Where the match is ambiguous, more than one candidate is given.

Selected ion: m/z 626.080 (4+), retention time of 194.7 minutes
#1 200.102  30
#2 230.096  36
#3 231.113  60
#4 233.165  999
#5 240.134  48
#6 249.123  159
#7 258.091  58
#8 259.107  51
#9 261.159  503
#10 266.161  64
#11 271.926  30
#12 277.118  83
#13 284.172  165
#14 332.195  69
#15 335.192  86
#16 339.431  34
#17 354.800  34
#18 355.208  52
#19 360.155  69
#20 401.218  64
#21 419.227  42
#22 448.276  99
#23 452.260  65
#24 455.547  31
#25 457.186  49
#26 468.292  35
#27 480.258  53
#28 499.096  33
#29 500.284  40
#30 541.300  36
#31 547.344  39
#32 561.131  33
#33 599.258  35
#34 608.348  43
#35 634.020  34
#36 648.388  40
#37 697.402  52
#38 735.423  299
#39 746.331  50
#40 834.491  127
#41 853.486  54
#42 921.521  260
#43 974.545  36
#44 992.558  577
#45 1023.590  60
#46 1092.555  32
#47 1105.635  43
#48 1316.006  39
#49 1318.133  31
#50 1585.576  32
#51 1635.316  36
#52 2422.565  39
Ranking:
- EFTPC[Carbamidomethyl]AQAAFQKVVAGVASALAHK (confidence 90%)
Calculated monoisotopic mass: 2500.2897 Da
Matched intensity: 22%
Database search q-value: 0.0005
Precursor neutral mass: 2500.291 Da
Ions assigned: 284.17 [y2+], 249.12 [a2+], 834.49 [y17++], 277.12 [b2+], 360.16 [b3-H2O+], 266.16 [y8+++], 1023.59 [y11+], 853.49 [y9+], 697.40 [y7+], 355.21 [y3+], 259.11 [b2-H2O+], 457.19 [int PC[Carbamidomethyl]AQ], 608.35 [y6-H2O+], 1105.64 [y12-NH3+], 599.26 [int PC[Carbamidomethyl]AQAA], 468.29 [y4+]

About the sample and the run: The sample analysed here came from Rattus norvegicus. The sample: strain: Wistar; material: cerebrospinal fluid extracellular vesicles; extract: size-exclusion EV isolation, RIPA lysis, tryptic digest. The protease used was trypsin. Recorded on Q Exactive HF-X.